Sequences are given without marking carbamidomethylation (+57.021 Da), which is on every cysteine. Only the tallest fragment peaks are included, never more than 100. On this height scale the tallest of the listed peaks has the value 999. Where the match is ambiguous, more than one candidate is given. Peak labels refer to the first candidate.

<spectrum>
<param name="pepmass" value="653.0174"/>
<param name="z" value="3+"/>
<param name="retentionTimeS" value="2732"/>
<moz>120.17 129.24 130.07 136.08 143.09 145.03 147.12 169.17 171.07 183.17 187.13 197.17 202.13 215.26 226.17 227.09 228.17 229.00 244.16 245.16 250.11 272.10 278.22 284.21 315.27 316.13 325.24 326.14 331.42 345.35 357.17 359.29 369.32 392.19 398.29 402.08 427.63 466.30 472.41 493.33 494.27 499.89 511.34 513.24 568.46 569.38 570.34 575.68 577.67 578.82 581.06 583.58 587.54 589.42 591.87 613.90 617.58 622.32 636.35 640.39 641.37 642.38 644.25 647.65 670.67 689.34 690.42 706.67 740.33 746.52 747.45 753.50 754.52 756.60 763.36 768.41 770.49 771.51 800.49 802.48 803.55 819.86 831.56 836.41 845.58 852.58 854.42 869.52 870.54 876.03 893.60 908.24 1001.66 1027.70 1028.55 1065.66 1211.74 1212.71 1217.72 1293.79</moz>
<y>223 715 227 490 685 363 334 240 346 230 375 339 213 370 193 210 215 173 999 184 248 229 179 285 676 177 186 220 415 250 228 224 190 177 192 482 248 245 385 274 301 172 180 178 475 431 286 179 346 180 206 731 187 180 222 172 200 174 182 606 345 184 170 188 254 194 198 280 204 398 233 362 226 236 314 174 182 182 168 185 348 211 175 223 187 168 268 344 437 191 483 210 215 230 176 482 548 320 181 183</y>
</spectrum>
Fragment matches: 120.17 -> immonium F | 129.24 -> y1-H2O | 145.03 -> b2 | 147.12 -> y1 | 202.13 -> b3 | 284.21 -> y2 | 398.29 -> y3 | 493.33 -> y4-H2O | 511.34 -> y4 | 640.39 -> y5 | 670.67 -> y11^2 | 746.52 -> b8 | 747.45 -> b8 iso1 | 753.50 -> y6 | 754.52 -> y6 iso1 | 771.51 -> b15-H2O^2 | 854.42 -> y7 | 1001.66 -> y8 | 1211.74 -> y10 | 1212.71 -> y10 iso1
Rank 1: SGGSTDIKPLFTIEINHK 99%
Modifications: none; Elemental formula: C87H141N23O28; Calculated monoisotopic mass: 1956.0316 Da; Matched intensity: 22%; Bond coverage: 12 of 17; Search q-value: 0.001; Protein's organism: Exaiptasia diaphana; Observed mass: 1956.030 Da; Residues whose order the peaks leave open: S1-G2, S4-I7, P9-L10

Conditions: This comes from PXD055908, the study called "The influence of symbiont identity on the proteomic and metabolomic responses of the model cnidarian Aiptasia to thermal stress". The sample was prepared from Exaiptasia diaphana. Sample conditions: material: host tissue fraction (symbionts removed). Protein cleavage by trypsin. Acquisition: HCD on Orbitrap Fusion Lumos. Fragment tolerance: 0.5 m/z.